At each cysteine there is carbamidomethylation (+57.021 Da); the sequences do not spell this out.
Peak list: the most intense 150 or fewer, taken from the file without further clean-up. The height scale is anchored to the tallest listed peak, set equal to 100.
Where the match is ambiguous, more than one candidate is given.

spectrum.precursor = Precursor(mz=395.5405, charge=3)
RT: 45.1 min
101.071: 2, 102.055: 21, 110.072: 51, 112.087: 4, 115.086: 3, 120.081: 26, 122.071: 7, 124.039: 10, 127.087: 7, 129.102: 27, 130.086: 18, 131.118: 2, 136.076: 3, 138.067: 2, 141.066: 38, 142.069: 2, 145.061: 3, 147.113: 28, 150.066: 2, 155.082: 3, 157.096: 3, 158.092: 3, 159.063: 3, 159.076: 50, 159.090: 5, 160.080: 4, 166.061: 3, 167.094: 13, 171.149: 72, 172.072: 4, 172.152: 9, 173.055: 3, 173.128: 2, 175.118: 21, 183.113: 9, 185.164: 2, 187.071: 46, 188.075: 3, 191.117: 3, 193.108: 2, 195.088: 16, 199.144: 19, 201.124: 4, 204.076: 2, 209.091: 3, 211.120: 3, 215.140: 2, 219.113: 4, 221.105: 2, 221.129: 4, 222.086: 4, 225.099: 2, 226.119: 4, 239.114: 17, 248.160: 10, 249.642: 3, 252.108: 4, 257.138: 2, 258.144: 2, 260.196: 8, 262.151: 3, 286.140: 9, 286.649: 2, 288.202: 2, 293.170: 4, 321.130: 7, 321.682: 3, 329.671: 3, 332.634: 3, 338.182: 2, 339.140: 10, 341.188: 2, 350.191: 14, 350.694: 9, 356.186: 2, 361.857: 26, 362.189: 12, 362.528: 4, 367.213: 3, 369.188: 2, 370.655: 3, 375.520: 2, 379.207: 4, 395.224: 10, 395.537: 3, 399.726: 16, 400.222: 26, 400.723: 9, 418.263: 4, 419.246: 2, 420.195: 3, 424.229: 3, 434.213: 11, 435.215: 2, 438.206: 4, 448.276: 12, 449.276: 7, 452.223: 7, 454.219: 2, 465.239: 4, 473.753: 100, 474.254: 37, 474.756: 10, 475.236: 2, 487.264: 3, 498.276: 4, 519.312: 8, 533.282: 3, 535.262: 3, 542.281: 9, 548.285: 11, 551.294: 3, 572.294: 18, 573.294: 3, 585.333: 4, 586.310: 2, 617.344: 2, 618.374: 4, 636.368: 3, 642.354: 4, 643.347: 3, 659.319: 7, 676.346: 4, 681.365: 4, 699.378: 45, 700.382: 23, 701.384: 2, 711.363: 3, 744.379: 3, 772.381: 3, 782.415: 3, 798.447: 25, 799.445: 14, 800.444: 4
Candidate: THFARPNWR, probability 0.99
Modified residues: none | Elemental formula: C54H77N19O12 | Matched intensity: 31% | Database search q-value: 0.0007 | Measured neutral mass: 1183.600 Da
Annotation:
473.753  y7^2
110.072  immonium H
474.254  y7^2 isotope
400.222  y6^2
120.081  immonium F
361.857  y8^3
175.118  y1
572.294  y4
239.114  b2
362.189  y8^3 isotope
474.756  y7^2 2nd isotope
542.281  y8^2
400.723  y6^2 isotope
159.090  immonium W
112.087  immonium R-NH3
465.239  y7-NH3^2
711.363  y5-NH3
158.092  y1-NH3
573.294  y4 isotope
211.120  a2
395.537  parent^3
221.105  b2-H2O
475.236  y3
356.186  y5-NH3^2
286.649  y4^2

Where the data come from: Protein digestion was performed with trypsin. The peptides were measured on Q Exactive.